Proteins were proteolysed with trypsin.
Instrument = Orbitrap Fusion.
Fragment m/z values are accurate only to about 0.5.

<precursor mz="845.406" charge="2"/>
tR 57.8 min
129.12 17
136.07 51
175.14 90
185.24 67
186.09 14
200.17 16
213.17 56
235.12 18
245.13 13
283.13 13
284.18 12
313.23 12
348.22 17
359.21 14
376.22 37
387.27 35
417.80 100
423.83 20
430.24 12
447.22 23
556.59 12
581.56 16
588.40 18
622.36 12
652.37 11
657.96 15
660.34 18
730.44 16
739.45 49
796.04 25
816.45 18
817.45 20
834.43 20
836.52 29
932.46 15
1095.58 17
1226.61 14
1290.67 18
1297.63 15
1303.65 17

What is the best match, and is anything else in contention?
VLYAMYDSGFRPDR
Estimated probability: 0.99
Other candidates: none found

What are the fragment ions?
  136.07 imm. Y
  175.14 y1
  185.24 a2
  213.17 b2
  348.22 a3
  359.21 b3-17
  376.22 b3
  387.27 y3
  417.80 y7^2
  430.24 b4-17
  447.22 b4
  622.36 y10^2
  652.37 b11^2
  657.96 y11^2
  730.44 y6-17 or y12-18^2
  739.45 y12^2
  796.04 y13^2
  816.45 y7-18
  817.45 y7-17
  834.43 y7
  836.52 p-18^2
  932.46 y8-17
  1095.58 y9-17
  1226.61 y10-17
  1297.63 y11-17
  1303.65 b11

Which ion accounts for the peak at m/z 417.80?
It is y7^2 at m/z 417.80: the last 7 residues (SGFRPDR), charge 2+.